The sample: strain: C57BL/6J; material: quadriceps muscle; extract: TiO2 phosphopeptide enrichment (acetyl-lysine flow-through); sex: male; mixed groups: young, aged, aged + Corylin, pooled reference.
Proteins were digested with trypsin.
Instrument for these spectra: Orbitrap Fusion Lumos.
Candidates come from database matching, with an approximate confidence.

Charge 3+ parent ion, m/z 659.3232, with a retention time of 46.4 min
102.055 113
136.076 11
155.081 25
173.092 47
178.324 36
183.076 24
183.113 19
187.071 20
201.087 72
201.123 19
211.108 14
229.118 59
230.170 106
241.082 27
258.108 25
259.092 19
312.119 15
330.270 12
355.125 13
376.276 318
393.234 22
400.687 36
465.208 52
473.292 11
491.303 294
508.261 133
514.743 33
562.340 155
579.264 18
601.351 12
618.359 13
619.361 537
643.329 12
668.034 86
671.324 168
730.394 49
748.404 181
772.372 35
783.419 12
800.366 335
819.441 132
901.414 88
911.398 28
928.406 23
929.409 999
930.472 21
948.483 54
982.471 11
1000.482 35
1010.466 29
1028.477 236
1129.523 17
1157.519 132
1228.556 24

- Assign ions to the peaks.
  102.06 = imm(E); 136.08 = imm(Y); 173.09 = EA-CO internal; 183.08 = EA-H2O internal; 187.07 = EG internal; 201.09 = EA internal; 201.12 = EV-CO internal; 211.11 = EV-H2O internal; 229.12 = EV internal; 230.17 = cleaved tag; 241.08 = EE-H2O internal; 258.11 = AEG internal; 259.09 = EE internal; 376.28 = y1; 393.23 = b1; 473.29 = y2-H2O; 491.30 = y2; 508.26 = b2; 562.34 = y3; 601.35 = y4-H2O; 619.36 = y4; 643.33 = a3; 671.32 = b3; 730.39 = y5-H2O; 748.40 = y5; 772.37 = a4; 800.37 = b4; 819.44 = y6; 901.41 = a5; 911.40 = b5-H2O; 929.41 = b5; 930.47 = y7-H2O; 948.48 = y7; 1000.48 = a6; 1010.47 = b6-H2O; 1028.48 = b6; 1129.52 = a7; 1157.52 = b7; 1228.56 = b8

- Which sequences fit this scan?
  - (+229.16)-YDYEEVEAEGAN(+0.98)K(+229.16) - very strong, 99%

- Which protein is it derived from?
  Phosphoglucomutase-1 (Pgm1, Q9D0F9), residues 428 to 440.

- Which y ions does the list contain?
  y1, y2, y3, y4, y5, y6 and y7.

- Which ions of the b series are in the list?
  b1, b2, b3, b4, b5, b6, b7 and b8.

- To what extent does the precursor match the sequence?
  By calculation the m/z is 659.3227, which means an error of +0.7 ppm.